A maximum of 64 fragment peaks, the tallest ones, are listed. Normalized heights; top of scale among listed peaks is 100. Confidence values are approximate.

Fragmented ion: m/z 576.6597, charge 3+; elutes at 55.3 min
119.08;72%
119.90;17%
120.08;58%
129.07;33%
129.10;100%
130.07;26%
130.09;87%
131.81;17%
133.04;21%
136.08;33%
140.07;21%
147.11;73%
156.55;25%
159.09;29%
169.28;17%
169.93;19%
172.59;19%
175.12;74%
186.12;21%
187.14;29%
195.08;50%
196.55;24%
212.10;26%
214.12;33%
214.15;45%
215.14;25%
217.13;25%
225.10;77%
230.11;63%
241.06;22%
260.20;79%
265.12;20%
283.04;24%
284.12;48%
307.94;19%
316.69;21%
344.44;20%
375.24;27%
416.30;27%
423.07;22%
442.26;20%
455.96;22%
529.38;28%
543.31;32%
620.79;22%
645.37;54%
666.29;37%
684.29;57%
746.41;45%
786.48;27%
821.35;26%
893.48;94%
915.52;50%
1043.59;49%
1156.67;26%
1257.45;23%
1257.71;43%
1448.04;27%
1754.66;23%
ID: TQQITLQEQEIIRK
Estimated confidence: 0.99
Modifications: none
Chemical formula: C74H130N22O25
Mass error: -0.3 ppm
Bonds covered: 9 of 13
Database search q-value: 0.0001
From protein: Flotillin (FLOT1, A0A671YMV4)
Residues: 298-311
Taxon: Sparus aurata
Stretches of unproven order: T1-Q2, Q3-I4, Q9-E10, I12-R13
Labelled peaks: y1-H2O = 129.10, y1-NH3 = 130.09, y1 = 147.11, b2-H2O = 212.10, b2 = 230.11, y3 = 416.30, y4 = 529.38, y6 = 786.48, y7 = 915.52, y8 = 1043.59, y9 = 1156.67, y10 = 1257.71

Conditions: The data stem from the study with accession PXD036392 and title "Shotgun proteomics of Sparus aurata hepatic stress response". The biological source of the sample is Sparus aurata. Sample conditions: material: liver; trial: overcrowding; time: 54 days. Protein cleavage by trypsin. The instrument was Q Exactive.